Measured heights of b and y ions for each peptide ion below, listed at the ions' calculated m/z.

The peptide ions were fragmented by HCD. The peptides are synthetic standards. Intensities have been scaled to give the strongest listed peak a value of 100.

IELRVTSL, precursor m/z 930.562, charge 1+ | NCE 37
243.134(76.7)(b2) 356.218(8.4)(b3) 512.319(35.9)(b4) 575.351(40.9)(y5) 688.435(90.5)(y6) 799.467(10.5)(b7) 817.478(100.0)(y7)

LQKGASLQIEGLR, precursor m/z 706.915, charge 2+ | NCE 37
175.119(38.1)(y1) 242.150(25.8)(b2) 288.203(2.8)(y2) 345.224(26.2)(y3) 474.267(11.8)(y4) 585.336(5.0)(b6) 586.343(28.2)(y11^2) 587.351(14.4)(y5) 715.410(18.7)(y6) 828.494(15.4)(y7)
915.526(37.1)(y8) 986.563(25.8)(y9) 1043.584(100.0)(y10) 1171.679(52.8)(y11)

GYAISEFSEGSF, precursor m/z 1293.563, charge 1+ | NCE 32
166.086(9.3)(y1) 221.092(46.2)(b2) 253.118(11.3)(y2) 292.129(100.0)(b3) 310.140(6.0)(y3) 405.213(10.2)(b4) 492.245(5.4)(b5) 526.214(8.4)(y5) 621.288(8.4)(b6) 673.283(5.7)(y6)
768.356(3.6)(b7) 855.388(1.5)(b8)

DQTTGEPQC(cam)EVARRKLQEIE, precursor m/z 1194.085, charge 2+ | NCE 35
148.060(1.6)(y1) 244.093(18.6)(b2) 261.145(2.0)(y2) 345.140(4.9)(b3) 518.246(1.7)(y4) 621.370(3.1)(y10^2) 632.252(2.9)(b6) 685.891(1.6)(y11^2) 759.425(3.3)(y6) 765.906(3.6)(y12^2)
878.462(85.9)(y14^2) 915.526(6.6)(y7) 942.983(3.2)(y15^2) 971.494(7.2)(y16^2) 999.495(2.5)(b17^2) 1022.018(5.1)(y17^2) 1064.016(24.3)(b18^2) 1072.542(7.0)(y18^2) 1120.558(7.2)(b19^2) 1136.571(100.0)(y19^2)
1241.732(2.8)(y10)

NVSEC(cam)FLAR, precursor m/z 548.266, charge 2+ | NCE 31
175.119(4.3)(y1) 214.119(14.8)(b2) 246.156(3.8)(y2) 301.151(1.7)(b3) 333.673(0.9)(y5^2) 359.240(2.7)(y3) 430.193(0.2)(b4) 441.711(0.6)(y7^2) 491.245(0.3)(y8^2) 506.309(5.0)(y4)
666.339(13.6)(y5) 795.382(13.2)(y6) 882.414(100.0)(y7) 981.482(1.1)(y8)

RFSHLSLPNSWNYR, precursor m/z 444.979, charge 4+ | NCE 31
175.119(17.3)(y1) 264.638(11.6)(b4^2) 319.656(0.9)(y4^2) 321.180(11.0)(b5^2) 338.182(20.9)(y2) 364.696(43.1)(b6^2) 391.209(3.3)(b3) 421.238(20.0)(b7^2) 452.225(100.0)(y3) 469.764(4.5)(b8^2)
526.785(9.0)(b9^2) 528.268(33.2)(b4) 570.301(2.7)(b10^2) 638.305(21.9)(y4) 641.352(6.0)(b5) 725.337(14.2)(y5) 728.384(10.3)(b6) 839.379(2.0)(y6) 841.468(31.7)(b7)

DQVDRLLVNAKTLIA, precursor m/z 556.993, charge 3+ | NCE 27
203.139(6.4)(y2) 244.093(53.3)(b2) 343.161(5.9)(b3) 364.190(8.5)(b6^2) 420.732(9.8)(b7^2) 614.289(7.7)(b5) 616.403(5.2)(y6) 663.909(36.0)(y12^2) 713.443(100.0)(y13^2) 727.373(32.2)(b6)
730.446(21.5)(y7) 733.920(9.0)(b13^2) 790.462(10.7)(b14^2) 840.457(36.9)(b7) 939.526(31.5)(b8) 942.598(12.2)(y9) 1053.569(14.2)(b9)